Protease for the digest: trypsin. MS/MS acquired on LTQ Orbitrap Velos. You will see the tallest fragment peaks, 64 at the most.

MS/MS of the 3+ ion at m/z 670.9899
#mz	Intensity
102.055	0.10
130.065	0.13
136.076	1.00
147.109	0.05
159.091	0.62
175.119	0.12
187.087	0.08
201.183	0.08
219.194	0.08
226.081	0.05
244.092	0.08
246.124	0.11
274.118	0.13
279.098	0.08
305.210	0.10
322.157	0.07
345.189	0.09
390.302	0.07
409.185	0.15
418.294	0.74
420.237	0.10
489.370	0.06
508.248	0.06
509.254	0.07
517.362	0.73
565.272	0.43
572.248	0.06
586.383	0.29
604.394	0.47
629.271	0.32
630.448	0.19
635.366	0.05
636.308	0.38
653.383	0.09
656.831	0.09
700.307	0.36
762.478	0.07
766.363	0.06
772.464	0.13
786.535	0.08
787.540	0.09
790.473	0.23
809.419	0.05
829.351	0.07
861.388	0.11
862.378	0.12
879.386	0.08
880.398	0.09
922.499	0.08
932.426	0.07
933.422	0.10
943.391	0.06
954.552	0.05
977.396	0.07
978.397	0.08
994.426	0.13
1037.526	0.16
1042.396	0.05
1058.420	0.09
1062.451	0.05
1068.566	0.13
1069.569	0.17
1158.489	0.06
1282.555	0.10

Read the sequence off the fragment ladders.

Precursor record: m/z 670.9899 | charge 3+ | neutral mass 2009.948 Da.

y ladder as read from the C-terminus, with water plus a proton (19.018) as the base:
y1 175.119: +156.101 = R
y2 322.157: +147.038 = M(+15.99)
y3 409.185: +87.028 = S
y4 572.248: +163.063 = Y
y5 629.271: +57.023 = G
y6 700.307: +71.036 = A
y7 829.351: +129.044 = E
y8 943.391: +114.040 = N
y9 1058.420: +115.029 = D
How far from the last y ion to MH+? 952.54 = a gap of unknown composition

b ladder, read from the N-terminal end, beginning with a proton (1.007):
b1 418.294: +417.287 = L/I with the terminal +304.21
b2 517.362: +99.068 = V
b3 604.394: +87.032 = S
b4 790.473: +186.079 = W
b6 1068.566: +278.093 = maybe D + Y, or F + M, or M + M(+15.99); order not shown

From b 790.473, y 1058.420 and the neutral mass: 163.07 = Y

Record: peptide (+304.21)-LVSWYDNEAGYSM(+15.99)R, matched; mass 2009.946 Da, calculated. Note that the steps do not separate L from I.

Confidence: 99%
Assigned peaks: imm. E (102.055), imm. Y (136.076), imm. W (159.091), y1 (175.119), internal-NE-H2O (226.081), internal-NE (244.092), internal-SW-CO (246.124), internal-SW (274.118), internal-YD (279.098), tag ion (305.210), y2 (322.157), y3-CH4SO (345.189), a1 (390.302), y3 (409.185), b1 (418.294), a2 (489.370), y4-CH4SO (508.248), b2 (517.362), y5-CH4SO (565.272), y4 (572.248), b3-H2O (586.383), b3 (604.394), y5 (629.271), y6-CH4SO (636.308), y6 (700.307), a4 (762.478), b4-H2O (772.464), b4 (790.473), y7 (829.351), y8 (943.391), y9-CH4SO (994.426), y9 (1058.420), b6 (1068.566), b6 isotope (1069.569)